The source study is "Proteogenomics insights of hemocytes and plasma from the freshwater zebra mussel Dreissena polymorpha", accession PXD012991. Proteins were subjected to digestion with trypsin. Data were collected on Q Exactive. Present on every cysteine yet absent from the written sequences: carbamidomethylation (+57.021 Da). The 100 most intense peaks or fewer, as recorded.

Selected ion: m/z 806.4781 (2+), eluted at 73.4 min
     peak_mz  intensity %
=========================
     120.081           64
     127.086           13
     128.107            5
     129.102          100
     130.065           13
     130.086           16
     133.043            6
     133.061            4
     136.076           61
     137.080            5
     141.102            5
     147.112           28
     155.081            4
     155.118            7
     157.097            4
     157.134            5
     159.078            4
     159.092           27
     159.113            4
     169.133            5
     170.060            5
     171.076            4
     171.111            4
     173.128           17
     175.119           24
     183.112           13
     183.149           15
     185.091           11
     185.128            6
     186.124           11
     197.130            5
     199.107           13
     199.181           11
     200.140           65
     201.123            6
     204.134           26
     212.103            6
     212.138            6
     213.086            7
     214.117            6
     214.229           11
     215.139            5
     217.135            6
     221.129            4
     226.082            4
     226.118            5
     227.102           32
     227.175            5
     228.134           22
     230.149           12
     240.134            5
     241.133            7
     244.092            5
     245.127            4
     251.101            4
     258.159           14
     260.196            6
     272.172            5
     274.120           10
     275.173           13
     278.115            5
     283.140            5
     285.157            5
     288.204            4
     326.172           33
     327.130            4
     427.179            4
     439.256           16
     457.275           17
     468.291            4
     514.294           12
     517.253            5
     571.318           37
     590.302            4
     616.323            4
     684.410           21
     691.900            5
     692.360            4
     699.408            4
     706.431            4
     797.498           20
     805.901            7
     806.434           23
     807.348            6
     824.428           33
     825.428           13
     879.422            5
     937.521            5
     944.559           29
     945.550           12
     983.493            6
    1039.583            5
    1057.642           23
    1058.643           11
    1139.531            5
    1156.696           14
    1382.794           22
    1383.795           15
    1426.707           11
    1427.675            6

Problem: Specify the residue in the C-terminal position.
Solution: That is lysine (K).

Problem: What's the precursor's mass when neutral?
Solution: Multiplying (m/z − 1.00728) by 2 gives a neutral mass of 1610.942 Da.

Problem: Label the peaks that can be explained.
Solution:
immonium F	120.081
y1-H2O	129.102
y1-NH3	130.086
y1	147.112
y2-H2O	186.124
y2	204.134
internal-GGP	212.103
b2-H2O	212.138
internal-GVG	214.117
internal-LGG	228.134
b2	230.149
internal-PEV	326.172
internal-PEVL	439.256
y5	457.275
y6	514.294
y7	571.318
y8	684.410
y14++	691.900
internal-PEVLFL	699.408
y9	797.498
y10	944.559
y11	1057.642
y11 isotope	1058.643
y12	1156.696
y14	1382.794
y14 isotope	1383.795

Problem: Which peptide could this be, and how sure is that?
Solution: KTPEVLFLLGGPGVGK
Assignment confidence: near certain

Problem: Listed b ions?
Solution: b2.

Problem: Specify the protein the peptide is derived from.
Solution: Uncharacterized protein (DPMN_154149, A0A9D4FPE1), residues 42 to 57 (other genes whose proteins hold it: 1).

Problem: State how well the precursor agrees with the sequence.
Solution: Error in ppm: +1.3 (calculated m/z 806.4771).

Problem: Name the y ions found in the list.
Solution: y1, y2, y5, y6, y7, y8, y9, y10, y11, y12 and y14.